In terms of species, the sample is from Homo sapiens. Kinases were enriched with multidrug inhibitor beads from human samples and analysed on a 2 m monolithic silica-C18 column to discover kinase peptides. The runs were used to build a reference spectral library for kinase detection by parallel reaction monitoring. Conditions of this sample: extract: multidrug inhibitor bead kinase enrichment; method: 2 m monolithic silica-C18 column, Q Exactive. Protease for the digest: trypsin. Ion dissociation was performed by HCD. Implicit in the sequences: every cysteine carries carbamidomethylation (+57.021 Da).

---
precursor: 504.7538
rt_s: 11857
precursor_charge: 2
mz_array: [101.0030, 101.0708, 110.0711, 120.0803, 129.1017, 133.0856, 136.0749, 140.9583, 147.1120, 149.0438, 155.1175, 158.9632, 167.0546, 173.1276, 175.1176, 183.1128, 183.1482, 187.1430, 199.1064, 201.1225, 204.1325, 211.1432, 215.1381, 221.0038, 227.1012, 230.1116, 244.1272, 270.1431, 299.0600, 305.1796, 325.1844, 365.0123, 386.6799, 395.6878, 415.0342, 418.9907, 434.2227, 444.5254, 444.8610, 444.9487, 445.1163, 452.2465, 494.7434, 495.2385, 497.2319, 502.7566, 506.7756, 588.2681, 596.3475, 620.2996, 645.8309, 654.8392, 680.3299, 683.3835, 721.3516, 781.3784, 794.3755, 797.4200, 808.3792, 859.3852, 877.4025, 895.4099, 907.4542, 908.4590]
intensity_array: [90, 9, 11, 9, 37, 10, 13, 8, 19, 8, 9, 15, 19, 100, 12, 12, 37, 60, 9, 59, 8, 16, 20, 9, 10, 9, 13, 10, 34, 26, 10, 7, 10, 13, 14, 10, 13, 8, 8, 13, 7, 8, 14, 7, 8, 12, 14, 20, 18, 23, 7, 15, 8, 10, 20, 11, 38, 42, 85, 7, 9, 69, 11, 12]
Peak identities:
147.1120 → y1
204.1325 → y2
305.1796 → y3
434.2227 → y4
620.2996 → y5
721.3516 → y6
808.3792 → y7
895.4099 → y8
201.1225 → b2
129.1017 → y1-H2O
395.6878 → y7-H2O++
877.4025 → y8-H2O
183.1128 → b2-H2O
270.1431 → b3-H2O
173.1276 → a2
Peptide call: LSSTWETGK
How sure: 99%
PTMs: none
Formula: C44H69N11O16
Theoretical neutral mass: 1007.4924 Da
Bonds covered: 8 of 8
Species: Homo sapiens
Precursor neutral mass: 1007.493 Da
Residues whose order the peaks leave open: none